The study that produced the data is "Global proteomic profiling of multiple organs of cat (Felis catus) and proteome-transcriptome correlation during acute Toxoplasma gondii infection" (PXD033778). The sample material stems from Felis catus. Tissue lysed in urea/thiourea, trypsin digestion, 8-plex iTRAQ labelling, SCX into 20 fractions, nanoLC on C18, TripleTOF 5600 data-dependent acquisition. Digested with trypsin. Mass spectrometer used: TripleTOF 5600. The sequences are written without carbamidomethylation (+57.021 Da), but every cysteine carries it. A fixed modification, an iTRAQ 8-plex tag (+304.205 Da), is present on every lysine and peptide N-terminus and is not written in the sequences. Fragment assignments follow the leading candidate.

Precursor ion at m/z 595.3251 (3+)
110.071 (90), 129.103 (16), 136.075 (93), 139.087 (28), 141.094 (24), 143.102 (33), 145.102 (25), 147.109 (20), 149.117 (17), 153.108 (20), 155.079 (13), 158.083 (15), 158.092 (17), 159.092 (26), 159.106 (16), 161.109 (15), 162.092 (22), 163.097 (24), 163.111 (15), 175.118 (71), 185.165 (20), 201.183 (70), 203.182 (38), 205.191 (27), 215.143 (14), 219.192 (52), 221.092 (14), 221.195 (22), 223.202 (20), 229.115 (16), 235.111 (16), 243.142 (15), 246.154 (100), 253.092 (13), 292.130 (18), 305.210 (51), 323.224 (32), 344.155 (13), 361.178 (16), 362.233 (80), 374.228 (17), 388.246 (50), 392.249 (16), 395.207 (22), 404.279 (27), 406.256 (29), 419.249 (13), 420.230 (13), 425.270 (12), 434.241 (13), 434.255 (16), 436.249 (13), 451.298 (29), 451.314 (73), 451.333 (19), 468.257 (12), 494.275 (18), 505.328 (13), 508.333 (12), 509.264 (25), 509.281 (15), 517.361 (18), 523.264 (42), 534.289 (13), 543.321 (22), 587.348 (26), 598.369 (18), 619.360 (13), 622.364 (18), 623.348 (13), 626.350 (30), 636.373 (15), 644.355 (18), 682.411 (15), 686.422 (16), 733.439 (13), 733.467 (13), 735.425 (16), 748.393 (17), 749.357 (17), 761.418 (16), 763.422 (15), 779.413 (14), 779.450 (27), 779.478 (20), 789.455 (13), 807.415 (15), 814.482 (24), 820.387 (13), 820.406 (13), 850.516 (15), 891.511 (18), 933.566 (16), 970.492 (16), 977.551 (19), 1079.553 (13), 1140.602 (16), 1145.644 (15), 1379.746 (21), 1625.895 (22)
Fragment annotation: 175.12 is y1 +R | 246.15 is y2 +A | 361.18 is y3 +D | 587.35 is y5 +LI | 686.42 is y6 +V | 814.48 is y7 +Q | 977.55 is y8 +Y | 1140.60 is y9 +Y | 406.26 is b1 +T | 543.32 is b2 +H | 644.36 is b3 +T | 807.42 is b4 +Y | 970.49 is b5 +Y | 158.09 is y1-NH3 | 344.16 is y3-NH3 | 626.35 is b3-H2O | 395.21 is b4-H2O²⁺ | 110.07 is immonium H | 136.08 is immonium Y | 305.21 is tag ion
Likeliest peptide: THTYYQVLIDAR - 99%
Formula: C74[13C]7H126N21[15N]O23 | Calculated mass: 1782.9571 Da | Share of listed intensity explained: 29% | Bond coverage: 10 of 11 | Species: Felis catus | Neutral mass: 1782.953 Da | Residues the ladder does not order: none